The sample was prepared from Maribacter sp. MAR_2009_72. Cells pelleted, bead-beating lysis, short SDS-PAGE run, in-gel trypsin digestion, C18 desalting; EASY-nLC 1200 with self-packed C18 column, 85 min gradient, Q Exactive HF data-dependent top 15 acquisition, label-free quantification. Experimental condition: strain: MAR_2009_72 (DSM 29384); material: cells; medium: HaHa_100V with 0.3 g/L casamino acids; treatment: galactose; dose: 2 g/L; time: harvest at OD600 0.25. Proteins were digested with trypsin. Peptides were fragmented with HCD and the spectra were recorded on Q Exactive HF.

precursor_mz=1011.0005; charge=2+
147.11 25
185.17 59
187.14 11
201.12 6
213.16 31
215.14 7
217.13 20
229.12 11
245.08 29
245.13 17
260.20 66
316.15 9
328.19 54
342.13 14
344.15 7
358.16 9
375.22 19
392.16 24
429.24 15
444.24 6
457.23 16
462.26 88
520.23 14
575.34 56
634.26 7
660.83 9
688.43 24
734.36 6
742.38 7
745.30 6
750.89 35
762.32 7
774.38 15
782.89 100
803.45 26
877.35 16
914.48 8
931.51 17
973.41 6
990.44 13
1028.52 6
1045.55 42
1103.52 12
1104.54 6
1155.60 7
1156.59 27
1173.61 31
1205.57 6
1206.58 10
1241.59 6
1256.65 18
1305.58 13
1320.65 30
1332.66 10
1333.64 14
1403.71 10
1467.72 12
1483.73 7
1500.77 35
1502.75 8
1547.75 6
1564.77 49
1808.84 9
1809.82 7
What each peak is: 147.11 (y1), 260.20 (y2), 375.22 (y3), 462.26 (y4), 575.34 (y5), 688.43 (y6), 803.45 (y7), 931.51 (y8), 1045.55 (y9), 1173.61 (y10), 1320.65 (y11), 660.83 (y11++), 1467.72 (y12), 734.36 (y12++), 1564.77 (y13), 782.89 (y13++), 1808.84 (y15), 213.16 (b2), 328.19 (b3), 457.23 (b4), 444.24 (y4-H2O), 914.48 (y8-NH3), 1028.52 (y9-NH3), 1155.60 (y10-H2O), 1156.59 (y10-NH3), 1256.65 (y11-CH4SO), 1403.71 (y12-CH4SO), 1500.77 (y13-CH4SO), 1547.75 (y13-NH3), 750.89 (y13-CH4SO++), 774.38 (y13-NH3++), 185.17 (a2), 429.24 (a4), 201.12 (int(IS)), 217.13 (int(PF-CO)), 229.12 (int(ID)), 245.08 (int(DE)), 245.13 (int(PF)), 316.15 (int(ISD)), 342.13 (int(DEP)), 358.16 (int(IDE)), 392.16 (int(PFM(ox))), 520.23 (int(PFM(ox)Q)), 762.32 (int(PFM(ox)QNQ))
Best hit: VIDEPFM(ox)QNQDIISDLK, firm, 99%
Modifications: oxidation on M7
Molecular formula: C88H141N21O31S
Monoisotopic mass: 2019.9823 Da
Mass error: +2.0 ppm
Intensity explained: 86%
Bond coverage: 15 of 16
Measured neutral mass: 2019.986 Da
Residues whose order the peaks leave open: V1-I2